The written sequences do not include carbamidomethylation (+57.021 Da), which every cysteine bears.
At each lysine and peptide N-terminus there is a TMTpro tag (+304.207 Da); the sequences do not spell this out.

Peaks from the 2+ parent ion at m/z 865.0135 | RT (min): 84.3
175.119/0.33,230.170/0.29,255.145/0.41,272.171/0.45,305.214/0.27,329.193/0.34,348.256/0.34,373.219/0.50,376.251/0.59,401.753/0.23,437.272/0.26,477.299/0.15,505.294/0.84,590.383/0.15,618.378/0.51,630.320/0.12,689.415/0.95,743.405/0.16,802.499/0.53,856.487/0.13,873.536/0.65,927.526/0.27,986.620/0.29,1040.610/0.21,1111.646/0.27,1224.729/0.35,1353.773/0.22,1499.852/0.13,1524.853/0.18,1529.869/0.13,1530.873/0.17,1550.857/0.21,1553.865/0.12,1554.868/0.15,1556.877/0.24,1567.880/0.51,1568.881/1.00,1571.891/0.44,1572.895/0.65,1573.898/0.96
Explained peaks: y1 +R = 175.119; y2 +P = 272.171; y3 +T = 373.219; y5 +QE = 630.320; y6 +L = 743.405; y7 +L = 856.487; y8 +A = 927.526; y9 +L = 1040.610; y10 +A = 1111.646; y11 +L = 1224.729; y12 +E = 1353.773; b1 +A = 376.251; b2 +E = 505.294; b3 +L = 618.378; b4 +A = 689.415; b5 +L = 802.499; b6 +A = 873.536; b7 +L = 986.620; y2-NH3 = 255.145; a1 = 348.256; a2 = 477.299; a3 = 590.383; whole tag = 305.214
Top candidate: AELALALLQETPR
Chance of being right: 99%
Modifications: only the fixed ones | Monoisotopic mass: 1728.0106 Da | Precursor mass error: +1.1 ppm | Cleavages seen: 11 of 12 | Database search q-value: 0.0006 | Species: Rattus norvegicus

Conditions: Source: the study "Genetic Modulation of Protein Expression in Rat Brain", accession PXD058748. The sample was obtained from Rattus norvegicus. The sample: material: whole brain. The digest was prepared with trypsin. Spectra were recorded on Orbitrap Fusion using HCD fragmentation.